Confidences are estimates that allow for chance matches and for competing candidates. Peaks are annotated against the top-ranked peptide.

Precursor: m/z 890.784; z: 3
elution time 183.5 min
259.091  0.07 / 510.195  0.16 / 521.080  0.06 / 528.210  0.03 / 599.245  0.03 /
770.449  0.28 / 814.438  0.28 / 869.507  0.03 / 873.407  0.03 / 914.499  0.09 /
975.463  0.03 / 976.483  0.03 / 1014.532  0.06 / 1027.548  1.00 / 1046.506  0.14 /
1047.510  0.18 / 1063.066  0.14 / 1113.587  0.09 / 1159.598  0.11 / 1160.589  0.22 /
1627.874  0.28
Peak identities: y7 = 770.45, y15 = 1627.87, y15(2+) = 814.44, y17(2+) = 914.50, y19(2+) = 1027.55, y20(2+) = 1063.07, y21(2+) = 1113.59, b2 = 259.09, b4-H2O = 528.21, b5-H2O = 599.25, b21-H2O(2+) = 1160.59
Leading candidate: EEWTAPESLPFGEQTVVPLRAGEK (90%)
Mods: none | Molecular formula: C120H184N30O39 | Theoretical neutral mass: 2669.3337 Da | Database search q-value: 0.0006 | Measured neutral mass: 2669.330 Da | Residues the ladder does not order: P6-E7, S8-L9, P10-V17, P18-K24

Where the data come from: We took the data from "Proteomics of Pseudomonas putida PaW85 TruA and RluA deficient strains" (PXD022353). The biological source of the sample is Pseudomonas putida KT2440. Sample conditions: strain: PaW85 (KT2440 isogenic); material: whole cells; genotype: truA deletion; medium: M9 glucose + casamino acids; time: mid-log phase. Protein cleavage by trypsin. The mass spectrometer used for acquisition was LTQ Orbitrap XL.